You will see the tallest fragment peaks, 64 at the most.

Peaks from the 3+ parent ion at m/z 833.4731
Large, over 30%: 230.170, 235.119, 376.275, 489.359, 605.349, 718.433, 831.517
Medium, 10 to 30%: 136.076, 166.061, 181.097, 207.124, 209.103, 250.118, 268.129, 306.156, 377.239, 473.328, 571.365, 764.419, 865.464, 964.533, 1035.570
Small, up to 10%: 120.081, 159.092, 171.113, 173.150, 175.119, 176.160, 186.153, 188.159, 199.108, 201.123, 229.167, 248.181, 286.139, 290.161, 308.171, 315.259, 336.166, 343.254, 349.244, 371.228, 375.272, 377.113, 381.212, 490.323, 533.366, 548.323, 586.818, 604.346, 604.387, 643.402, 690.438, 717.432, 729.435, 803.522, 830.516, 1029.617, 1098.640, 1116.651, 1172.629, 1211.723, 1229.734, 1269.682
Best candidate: [+229.1629]-FIDLLPTSLPHAVTC[+57.0215]DIK[+229.1629]
Confidence: 0.99
Formula: C109[13C]8H190N24[15N]2O31S | Monoisotopic mass: 2497.4020 Da | Explained intensity: 81% | Bond coverage: 16 of 17 | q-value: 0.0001 | Protein: Cytochrome P450 2C29 (Cyp2c29, Q64458) | Protein's organism: Mus musculus
Ion assignments: 120.081 (Imm-F); 171.113 (internal AV); 181.097 (internal PT-H2O); 199.108 (internal PT); 201.123 (internal SL); 207.124 (internal PH-CO); 209.103 (internal HA); 230.170 (tag ion); 235.119 (internal PH); 268.129 (internal PTS-H2O); 286.139 (internal PTS); 306.156 (internal PHA); 308.171 (internal HAV); 349.244 (a1); 376.275 (y1); 377.113 (internal TC[+57.0215]D); 377.239 (b1); 489.359 (y2); 490.323 (b2); 586.818 (y8^2); 604.387 (y3); 605.349 (b3); 690.438 (a4); 718.433 (b4); 764.419 (y4); 803.522 (a5); 831.517 (b5); 865.464 (y5); 964.533 (y6); 1029.617 (b7); 1035.570 (y7); 1098.640 (b8-H2O); 1116.651 (b8); 1172.629 (y8); 1211.723 (b9-H2O); 1229.734 (b9); 1269.682 (y9)

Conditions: The sample comes from Mus musculus. Conditions of this sample: material: liver. The digesting enzyme was trypsin. Which instrument? Q Exactive HF.